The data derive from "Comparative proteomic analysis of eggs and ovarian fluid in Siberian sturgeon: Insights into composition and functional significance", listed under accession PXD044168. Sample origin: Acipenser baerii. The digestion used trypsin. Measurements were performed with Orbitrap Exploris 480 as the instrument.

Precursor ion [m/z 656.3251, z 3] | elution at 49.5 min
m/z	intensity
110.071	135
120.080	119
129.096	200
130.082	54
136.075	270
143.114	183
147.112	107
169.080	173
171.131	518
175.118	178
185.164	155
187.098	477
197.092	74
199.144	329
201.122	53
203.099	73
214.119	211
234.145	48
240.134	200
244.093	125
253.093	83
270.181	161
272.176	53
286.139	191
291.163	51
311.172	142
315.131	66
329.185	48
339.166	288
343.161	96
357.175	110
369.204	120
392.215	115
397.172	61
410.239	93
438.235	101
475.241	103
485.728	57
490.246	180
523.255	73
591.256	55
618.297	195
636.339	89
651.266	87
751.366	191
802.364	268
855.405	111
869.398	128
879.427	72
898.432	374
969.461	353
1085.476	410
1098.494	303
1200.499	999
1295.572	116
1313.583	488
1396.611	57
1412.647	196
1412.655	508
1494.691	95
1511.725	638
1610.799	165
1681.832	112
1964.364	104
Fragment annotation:
mz,ion
175.118,y1+ +R
490.246,y3+ +WE
618.297,y4+ +Q
869.398,y6+ +NH
485.728,y7++ +T
1085.476,y8+ +D
1200.499,y9+ +D
1313.583,y10+ +I
1412.655,y11+ +V
1511.725,y12+ +V
1610.799,y13+ +V
1681.832,y14+ +A
286.139,b3+ +EGV
357.175,b4+ +A
1295.572,y10-H2O+
1494.691,y12-NH3+
339.166,b4-H2O+
438.235,b5-H2O+
199.144,internal VV
270.181,internal VAV
110.071,immonium H
Shortlist:
* EGVAVVVIDDTNHQWER (prob. 99%)
Mods: none
Elemental formula: C85H131N25O29
Theoretical neutral mass: 1965.9545 Da
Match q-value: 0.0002
Measured neutral mass: 1965.953 Da
Order not fixed by the main ion series: E1-V3, N12-H13, W15-E16
Looks chimeric with: VNEAFDLMTSGK [z=2] - y1+ 147.112, b2+ 214.119, b3+ 343.161, y4+ 392.215, y5+ 523.255, y6+ 636.339, y7+ 751.366, y8+ 898.432